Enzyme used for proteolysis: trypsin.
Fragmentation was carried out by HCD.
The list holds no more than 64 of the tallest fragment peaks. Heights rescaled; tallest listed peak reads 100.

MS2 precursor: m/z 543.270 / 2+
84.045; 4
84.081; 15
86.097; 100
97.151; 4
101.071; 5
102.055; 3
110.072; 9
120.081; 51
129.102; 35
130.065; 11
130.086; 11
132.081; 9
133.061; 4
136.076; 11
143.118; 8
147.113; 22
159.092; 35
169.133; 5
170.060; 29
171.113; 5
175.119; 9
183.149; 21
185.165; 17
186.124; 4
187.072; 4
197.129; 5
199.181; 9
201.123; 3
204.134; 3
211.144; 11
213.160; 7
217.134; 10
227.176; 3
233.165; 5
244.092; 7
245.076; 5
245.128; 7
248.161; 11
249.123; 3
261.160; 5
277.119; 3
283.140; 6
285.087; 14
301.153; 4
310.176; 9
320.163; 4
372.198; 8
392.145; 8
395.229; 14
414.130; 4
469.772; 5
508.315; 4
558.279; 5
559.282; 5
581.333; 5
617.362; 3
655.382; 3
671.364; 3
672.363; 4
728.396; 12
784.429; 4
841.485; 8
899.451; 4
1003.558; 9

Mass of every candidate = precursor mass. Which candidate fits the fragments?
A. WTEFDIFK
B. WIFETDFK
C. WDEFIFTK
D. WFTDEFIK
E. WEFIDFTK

The answer is C, WDEFIFTK.

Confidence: 99%
Fragment annotation: 86.097 is immonium L/I, 120.081 is immonium F, 159.092 is immonium W, 129.102 is y1-H2O+, 147.113 is y1+, 84.081 is immonium K-NH3, 395.229 is y3+, 248.161 is y2+, 130.086 is y1-NH3+, 392.145 is int. DEF, 899.451 is y7+, 84.045 is immonium E-H2O, 784.429 is y6+, 508.315 is y4+, 655.382 is y5+, 102.055 is immonium E